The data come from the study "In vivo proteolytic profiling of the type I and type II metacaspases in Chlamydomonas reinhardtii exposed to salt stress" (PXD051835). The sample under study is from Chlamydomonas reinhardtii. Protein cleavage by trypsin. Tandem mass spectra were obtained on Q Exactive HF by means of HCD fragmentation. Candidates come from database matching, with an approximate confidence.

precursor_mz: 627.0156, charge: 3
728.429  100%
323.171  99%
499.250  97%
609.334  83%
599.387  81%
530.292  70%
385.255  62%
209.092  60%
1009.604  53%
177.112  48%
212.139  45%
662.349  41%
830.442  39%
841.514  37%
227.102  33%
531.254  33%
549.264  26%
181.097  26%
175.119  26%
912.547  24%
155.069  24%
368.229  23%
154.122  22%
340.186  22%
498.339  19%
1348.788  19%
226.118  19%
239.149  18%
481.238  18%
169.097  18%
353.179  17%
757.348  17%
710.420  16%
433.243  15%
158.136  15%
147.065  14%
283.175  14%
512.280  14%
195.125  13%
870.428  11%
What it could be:
#1 (pyro)-QPPPQPELPAIETLPLR | high, 99%
Chemical formula: C87H139N21O25; Share of listed intensity explained: 61%; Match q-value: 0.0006; Taxon: Chlamydomonas reinhardtii; Neutral mass: 1878.025 Da; Stretches of unproven order: Q1-P2, P3-Q5, P6-E7, P15-L16
Fragment annotation: y(6) = 728.429, internal PPQ = 323.171, y(5) = 599.387, y(3) = 385.255, b(2) = 209.092, y(9) = 1009.604, internal PPQPEL = 662.349, y(7) = 841.514, internal PE = 227.102, b(5) = 531.254, internal PPQPE = 549.264, a(2) = 181.097, y(1) = 175.119, y(8) = 912.547, y(3)-NH3 = 368.229, internal PEL = 340.186, y(4) = 498.339, y(12) = 1348.788, internal PQ = 226.118, internal PA = 169.097, b(7) = 757.348, y(6)-H2O = 710.420, b(8) = 870.428